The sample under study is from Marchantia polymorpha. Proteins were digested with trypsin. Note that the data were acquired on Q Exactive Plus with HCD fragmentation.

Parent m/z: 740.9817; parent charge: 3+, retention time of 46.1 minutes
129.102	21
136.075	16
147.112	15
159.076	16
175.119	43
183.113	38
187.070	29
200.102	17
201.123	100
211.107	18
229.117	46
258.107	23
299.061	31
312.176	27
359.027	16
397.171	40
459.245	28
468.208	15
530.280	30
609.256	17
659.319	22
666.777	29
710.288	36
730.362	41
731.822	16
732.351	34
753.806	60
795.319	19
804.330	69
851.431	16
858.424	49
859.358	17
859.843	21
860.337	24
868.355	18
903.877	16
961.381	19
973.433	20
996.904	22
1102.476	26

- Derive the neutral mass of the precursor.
  Take the m/z, subtract 1.00728, multiply what remains by 3, and you get 2219.923 Da.

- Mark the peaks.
  - 201.123: a2+
- 804.330: y15++
- 753.806: y14++
- 858.424: y8+
- 229.117: b2+
- 175.119: y1+
- 730.362: y6+
- 397.171: b4-H2O+
- 710.288: y13++
- 530.280: y4+
- 666.777: y12++
- 187.070: int AD
- 459.245: y3+
- 312.176: y2+
- 1102.476: y10+
- 860.337: y16-NH3++ M+1
- 258.107: int ADA
- 659.319: y5+
- 996.904: y19++
- 859.843: y16-NH3++
- 973.433: y9+
- 961.381: y18++
- 795.319: y15-H2O++
- 211.107: b2-H2O+
- 868.355: y16++
- 200.102: int AQ
- 859.358: y16-H2O++
- 609.256: y11++
- 903.877: y17++
- 159.076: int AD-CO
- 468.208: b5-H2O+

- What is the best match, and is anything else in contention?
  EVADAQTSSN[+0.9840]DEDGAAEAFHR
Probability: 98%

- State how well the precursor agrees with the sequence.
  Calculation gives m/z 740.9807, hence an error of +1.3 ppm.

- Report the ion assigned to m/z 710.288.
  Assignment for m/z 710.288: y13++, i.e. the last 13 residues (SNDEDGAAEAFHR), charge 2+.

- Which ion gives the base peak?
  The m/z 201.123 peak is a2+, meaning the first 2 residues (EV), charge 1+, minus CO.

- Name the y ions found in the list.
  y1, y2, y3, y4, y5, y6, y8, y9, y10, y11, y12, y13, y14, y15, y16, y17, y18 and y19.